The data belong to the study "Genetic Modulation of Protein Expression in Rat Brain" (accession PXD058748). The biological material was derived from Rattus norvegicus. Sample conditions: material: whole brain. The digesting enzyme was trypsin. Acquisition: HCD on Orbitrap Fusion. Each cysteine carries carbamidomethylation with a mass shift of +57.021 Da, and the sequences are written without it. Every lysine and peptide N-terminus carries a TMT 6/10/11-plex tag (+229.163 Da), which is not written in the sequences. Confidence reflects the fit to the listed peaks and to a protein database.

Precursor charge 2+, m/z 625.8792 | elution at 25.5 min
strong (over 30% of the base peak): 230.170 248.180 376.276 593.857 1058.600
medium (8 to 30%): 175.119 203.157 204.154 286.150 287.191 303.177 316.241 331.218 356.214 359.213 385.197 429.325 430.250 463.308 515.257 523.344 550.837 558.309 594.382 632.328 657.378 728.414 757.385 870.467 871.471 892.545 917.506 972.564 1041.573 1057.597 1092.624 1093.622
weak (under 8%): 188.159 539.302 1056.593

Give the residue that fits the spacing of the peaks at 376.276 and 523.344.
Gap of 147.068 observed, consistent with residue mass 147.068 for phenylalanine (F).

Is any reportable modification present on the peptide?
No modification to report.

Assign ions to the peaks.
intact tag 230.170 | a1 331.218 | b1 359.213 | y1 376.276 | b2 430.250 | y2 523.344 | b3 558.309 | y3 594.382 | b4 657.378 | b5 728.414 | y6 892.545

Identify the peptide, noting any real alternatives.
EAQVAFK
Reliability: 0.99

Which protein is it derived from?
Coiled-coil domain containing 137 (Ccdc137, A0A8I5Y5F8), residues 89 to 95; number of other genes with the same peptide: 1.

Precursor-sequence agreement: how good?
The mass error is +0.2 ppm, as the calculated m/z is 625.8791.

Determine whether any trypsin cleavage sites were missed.
No, none.

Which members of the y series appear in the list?
y1, y2, y3 and y6.